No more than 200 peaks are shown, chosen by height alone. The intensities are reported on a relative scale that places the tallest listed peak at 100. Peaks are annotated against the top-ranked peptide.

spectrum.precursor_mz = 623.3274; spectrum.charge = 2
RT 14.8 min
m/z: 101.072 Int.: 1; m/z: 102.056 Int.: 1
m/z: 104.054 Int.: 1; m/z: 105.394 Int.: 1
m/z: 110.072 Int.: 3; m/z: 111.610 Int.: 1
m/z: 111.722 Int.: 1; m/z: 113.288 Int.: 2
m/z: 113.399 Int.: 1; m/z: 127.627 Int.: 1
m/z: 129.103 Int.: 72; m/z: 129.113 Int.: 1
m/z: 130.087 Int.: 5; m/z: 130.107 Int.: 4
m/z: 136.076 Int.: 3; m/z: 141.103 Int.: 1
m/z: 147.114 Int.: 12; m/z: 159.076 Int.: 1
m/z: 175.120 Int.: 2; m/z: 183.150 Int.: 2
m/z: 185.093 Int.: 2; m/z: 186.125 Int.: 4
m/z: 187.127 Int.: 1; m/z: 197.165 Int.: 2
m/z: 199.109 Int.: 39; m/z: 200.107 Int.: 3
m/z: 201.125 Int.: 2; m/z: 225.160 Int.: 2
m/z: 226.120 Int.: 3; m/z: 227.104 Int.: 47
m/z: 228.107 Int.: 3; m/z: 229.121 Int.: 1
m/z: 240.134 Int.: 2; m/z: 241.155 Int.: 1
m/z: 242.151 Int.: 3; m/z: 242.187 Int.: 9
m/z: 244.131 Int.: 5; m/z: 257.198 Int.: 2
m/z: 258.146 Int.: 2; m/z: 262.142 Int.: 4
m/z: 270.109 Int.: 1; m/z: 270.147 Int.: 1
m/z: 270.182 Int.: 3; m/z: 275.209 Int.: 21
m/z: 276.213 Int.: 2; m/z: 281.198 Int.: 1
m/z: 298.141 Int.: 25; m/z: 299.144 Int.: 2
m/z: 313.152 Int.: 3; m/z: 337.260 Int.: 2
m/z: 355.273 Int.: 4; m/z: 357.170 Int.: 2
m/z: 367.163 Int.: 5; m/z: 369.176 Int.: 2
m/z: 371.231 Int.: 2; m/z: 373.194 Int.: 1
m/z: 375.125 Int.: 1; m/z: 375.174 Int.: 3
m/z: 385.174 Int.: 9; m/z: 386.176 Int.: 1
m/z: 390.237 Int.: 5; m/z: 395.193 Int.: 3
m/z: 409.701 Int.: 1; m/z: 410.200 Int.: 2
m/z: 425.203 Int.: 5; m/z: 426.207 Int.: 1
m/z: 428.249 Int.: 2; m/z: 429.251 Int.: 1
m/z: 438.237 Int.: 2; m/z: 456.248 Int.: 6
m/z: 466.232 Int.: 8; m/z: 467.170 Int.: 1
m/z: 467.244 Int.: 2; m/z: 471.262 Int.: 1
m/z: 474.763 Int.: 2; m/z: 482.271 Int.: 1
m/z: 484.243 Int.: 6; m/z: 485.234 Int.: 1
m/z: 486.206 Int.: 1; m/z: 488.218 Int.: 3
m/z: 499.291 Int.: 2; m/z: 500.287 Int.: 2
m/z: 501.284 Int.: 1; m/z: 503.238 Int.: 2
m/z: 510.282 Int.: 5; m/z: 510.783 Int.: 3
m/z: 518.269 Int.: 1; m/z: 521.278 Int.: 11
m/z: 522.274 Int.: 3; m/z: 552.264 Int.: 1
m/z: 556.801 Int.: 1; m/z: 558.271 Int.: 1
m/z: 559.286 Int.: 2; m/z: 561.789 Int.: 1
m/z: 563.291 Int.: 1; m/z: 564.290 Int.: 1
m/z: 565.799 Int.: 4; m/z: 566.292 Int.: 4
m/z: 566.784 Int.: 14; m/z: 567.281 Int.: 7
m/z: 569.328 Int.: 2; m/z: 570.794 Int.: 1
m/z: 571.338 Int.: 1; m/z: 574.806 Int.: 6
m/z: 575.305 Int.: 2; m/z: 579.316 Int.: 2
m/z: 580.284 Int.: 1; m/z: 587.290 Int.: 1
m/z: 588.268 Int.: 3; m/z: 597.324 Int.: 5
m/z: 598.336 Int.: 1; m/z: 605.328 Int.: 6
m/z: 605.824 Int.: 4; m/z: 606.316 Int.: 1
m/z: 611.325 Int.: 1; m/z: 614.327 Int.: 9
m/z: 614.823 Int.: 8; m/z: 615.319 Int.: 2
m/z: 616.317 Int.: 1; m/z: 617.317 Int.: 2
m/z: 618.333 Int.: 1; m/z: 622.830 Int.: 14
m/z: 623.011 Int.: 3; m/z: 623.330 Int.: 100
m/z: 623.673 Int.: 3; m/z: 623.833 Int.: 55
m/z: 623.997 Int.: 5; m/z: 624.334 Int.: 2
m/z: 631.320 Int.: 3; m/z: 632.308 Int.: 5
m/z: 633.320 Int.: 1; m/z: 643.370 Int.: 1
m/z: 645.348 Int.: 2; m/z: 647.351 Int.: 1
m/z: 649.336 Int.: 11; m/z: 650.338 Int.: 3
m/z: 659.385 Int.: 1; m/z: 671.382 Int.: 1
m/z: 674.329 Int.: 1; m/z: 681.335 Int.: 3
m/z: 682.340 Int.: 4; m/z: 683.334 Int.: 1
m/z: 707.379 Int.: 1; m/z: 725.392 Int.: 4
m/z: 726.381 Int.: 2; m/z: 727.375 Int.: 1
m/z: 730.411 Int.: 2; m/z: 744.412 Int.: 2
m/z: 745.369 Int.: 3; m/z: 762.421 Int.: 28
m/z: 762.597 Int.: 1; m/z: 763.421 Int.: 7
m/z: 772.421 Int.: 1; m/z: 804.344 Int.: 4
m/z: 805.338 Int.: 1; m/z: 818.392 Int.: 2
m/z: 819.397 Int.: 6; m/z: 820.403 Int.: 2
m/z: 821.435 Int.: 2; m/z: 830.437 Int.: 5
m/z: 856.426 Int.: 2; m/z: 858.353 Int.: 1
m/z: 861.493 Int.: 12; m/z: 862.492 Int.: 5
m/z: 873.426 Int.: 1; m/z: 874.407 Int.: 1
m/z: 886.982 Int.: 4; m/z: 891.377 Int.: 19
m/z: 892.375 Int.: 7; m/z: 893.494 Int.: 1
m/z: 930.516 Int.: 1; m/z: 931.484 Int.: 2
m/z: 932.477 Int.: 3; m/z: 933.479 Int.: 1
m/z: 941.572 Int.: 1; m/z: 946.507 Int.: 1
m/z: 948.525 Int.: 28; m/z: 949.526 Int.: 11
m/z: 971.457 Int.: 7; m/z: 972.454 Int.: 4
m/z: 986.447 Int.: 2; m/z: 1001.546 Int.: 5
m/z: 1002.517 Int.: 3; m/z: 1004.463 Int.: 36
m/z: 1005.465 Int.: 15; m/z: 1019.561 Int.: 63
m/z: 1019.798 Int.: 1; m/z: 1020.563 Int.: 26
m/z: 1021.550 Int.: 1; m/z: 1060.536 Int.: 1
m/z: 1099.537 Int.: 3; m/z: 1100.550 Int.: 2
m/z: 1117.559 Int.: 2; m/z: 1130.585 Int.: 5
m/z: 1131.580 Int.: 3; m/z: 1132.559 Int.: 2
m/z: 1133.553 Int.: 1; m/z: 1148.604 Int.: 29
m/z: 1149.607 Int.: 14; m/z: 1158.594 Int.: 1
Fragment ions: 147.114 [y1+ +K], 262.142 [y2+ +D], 425.203 [y3+ +Y], 588.268 [y4+ +Y], 804.344 [y6+ +SE], 891.377 [y7+ +S], 1004.463 [y8+ +L], 1132.559 [y9+ +K], 566.784 [y9++], 242.187 [b2+ +LK], 355.273 [b3+ +L], 1099.537 [b9+], 129.103 [y1-H2O+], 130.087 [y1-NH3+], 244.131 [y2-H2O+], 986.447 [y8-H2O+], 558.271 [y9-NH3++], 225.160 [b2-NH3+], 337.260 [b3-H2O+], 484.243 [b8-NH3++], 102.056 [imm E], 136.076 [imm Y], 130.107 [y1-H2O+ 13C], 426.207 [y3+ 13C], 567.281 [y9++ 13C], 892.375 [y7+ 13C], 1005.465 [y8+ 13C], 1100.550 [b9+ 13C], 1133.553 [y9+ 13C]
Possible identities: {"LKLSSEYYDK": "very strong"}
PTMs: none; Intensity explained: 22%; Cleavages seen: 8 of 9; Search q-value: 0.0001; From protein: Probable membrane transporter protein (DEACI_0227, A0A8S0Y4G5); Organism: Acididesulfobacillus acetoxydans; Precursor neutral mass: 1244.640 Da; Order not fixed by the main ion series: S5-E6

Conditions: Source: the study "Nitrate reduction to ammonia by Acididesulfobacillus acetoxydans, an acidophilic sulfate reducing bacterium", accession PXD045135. The sample was prepared from Acididesulfobacillus acetoxydans. Sample details: strain: DSM 29876; material: cells; medium: anoxic basal medium with glycerol and yeast extract; time: mid-exponential phase; treatment: nitrate as electron acceptor (20 mM nitrate). The peptides come from proteins digested with trypsin. The measurements used Orbitrap Exploris 480 as the mass spectrometer and HCD for fragmentation.